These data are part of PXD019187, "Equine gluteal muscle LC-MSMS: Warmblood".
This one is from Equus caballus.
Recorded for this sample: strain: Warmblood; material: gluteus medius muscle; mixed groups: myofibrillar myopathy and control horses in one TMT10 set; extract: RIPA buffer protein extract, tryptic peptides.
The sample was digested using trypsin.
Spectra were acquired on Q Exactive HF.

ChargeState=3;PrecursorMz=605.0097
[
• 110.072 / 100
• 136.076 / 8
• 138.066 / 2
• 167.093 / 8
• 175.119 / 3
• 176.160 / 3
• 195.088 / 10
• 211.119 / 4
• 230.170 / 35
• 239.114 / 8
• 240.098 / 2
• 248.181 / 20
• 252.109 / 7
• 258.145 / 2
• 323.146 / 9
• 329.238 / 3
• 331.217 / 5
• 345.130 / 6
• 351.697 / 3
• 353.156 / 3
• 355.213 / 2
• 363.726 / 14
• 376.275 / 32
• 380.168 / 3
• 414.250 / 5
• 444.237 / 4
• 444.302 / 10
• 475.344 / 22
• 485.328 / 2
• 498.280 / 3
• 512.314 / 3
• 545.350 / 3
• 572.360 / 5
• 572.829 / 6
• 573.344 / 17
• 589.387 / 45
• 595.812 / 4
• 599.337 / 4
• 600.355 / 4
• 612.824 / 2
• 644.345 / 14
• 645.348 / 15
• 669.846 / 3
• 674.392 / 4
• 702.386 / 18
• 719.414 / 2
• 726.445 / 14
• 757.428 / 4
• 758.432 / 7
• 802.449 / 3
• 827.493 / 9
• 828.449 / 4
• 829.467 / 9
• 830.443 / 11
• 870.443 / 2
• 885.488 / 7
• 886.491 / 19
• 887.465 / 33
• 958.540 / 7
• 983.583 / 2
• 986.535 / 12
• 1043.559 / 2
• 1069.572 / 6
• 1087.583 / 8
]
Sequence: (+229.16)-TLEEQGVTHNVK(+229.16) - 0.99
PTMs: a TMT 6/10/11-plex tag on the N-terminus and a TMT 6/10/11-plex tag on K12
Chemical formula: C73[13C]8H135N19[15N]2O25
Intensity explained: 71%
Bond coverage: 11 of 11
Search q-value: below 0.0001
Measured neutral mass: 1812.007 Da
Matched peaks: 376.275 = y1 | 475.344 = y2 | 589.387 = y3 | 726.445 = y4 | 363.726 = y4 2+ | 827.493 = y5 | 414.250 = y5 2+ | 983.583 = y7 | 331.217 = b1 | 444.302 = b2 | 573.344 = b3 | 702.386 = b4 | 830.443 = b5 | 887.465 = b6 | 986.535 = b7 | 1087.583 = b8 | 612.824 = b9 2+ | 669.846 = b10 2+ | 572.360 = y3-NH3 | 355.213 = y4-NH3 2+ | 870.443 = b6-NH3 | 1069.572 = b8-H2O | 545.350 = a3 | 674.392 = a4 | 802.449 = a5 | 958.540 = a7 | 599.337 = parent-NH3 3+ | 211.119 = TH-CO internal | 239.114 = TH internal | 252.109 = HN internal | 258.145 = GVT internal | 353.156 = THN internal | 110.072 = immonium H | 230.170 = intact tag